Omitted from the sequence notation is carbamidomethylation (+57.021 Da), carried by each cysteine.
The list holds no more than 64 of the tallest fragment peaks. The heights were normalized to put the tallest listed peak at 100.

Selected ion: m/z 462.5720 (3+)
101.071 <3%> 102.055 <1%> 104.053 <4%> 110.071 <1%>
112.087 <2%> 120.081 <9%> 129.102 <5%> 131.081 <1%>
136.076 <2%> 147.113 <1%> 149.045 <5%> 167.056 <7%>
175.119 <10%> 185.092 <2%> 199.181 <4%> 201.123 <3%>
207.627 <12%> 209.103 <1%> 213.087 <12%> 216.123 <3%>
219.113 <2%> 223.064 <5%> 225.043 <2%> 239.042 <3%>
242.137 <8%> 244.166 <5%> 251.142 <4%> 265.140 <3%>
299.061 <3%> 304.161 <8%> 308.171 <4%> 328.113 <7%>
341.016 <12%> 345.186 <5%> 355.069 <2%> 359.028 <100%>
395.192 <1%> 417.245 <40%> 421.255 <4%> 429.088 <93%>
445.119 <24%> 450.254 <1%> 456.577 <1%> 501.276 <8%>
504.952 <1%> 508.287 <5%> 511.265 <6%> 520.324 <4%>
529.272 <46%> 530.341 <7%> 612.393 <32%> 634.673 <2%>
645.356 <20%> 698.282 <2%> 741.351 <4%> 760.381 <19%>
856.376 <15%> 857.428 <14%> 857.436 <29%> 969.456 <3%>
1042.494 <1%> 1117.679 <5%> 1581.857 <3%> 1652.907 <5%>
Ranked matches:
- TRSPSPDDILER, 99%
Mods: none | Error: -0.4 ppm | Matched intensity: 34% | Bond coverage: 8 of 11 | Protein match: Serine/threonine-protein kinase PRP4 homolog (PRP4K, Q13523) | Organism: Homo sapiens | Observed mass: 1384.694 Da | Residues the ladder does not order: T1-S3, P4-S5
Peaks accounted for:
mz,ion
102.055,imm E
112.087,imm R-NH3
175.119,y1
265.140,b5^2+
304.161,y2
328.113,int. PDD
345.186,b3
417.245,y3
501.276,a5
511.265,b5-H2O
529.272,b5
645.356,y5
741.351,b7
760.381,y6
856.376,b8
857.436,y7
969.456,b9

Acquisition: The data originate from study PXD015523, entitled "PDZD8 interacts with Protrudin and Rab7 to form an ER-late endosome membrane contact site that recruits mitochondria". The sample derives from Homo sapiens. Experimental condition: strain: HCT116; material: cells; treatment: DSP crosslinking; extract: immunoprecipitation, on-bead tryptic digest. enzyme=trypsin. Instrument used: Q Exactive Plus. Fragment m/z values are singly charged equivalents where a charge could be assigned, and as recorded otherwise.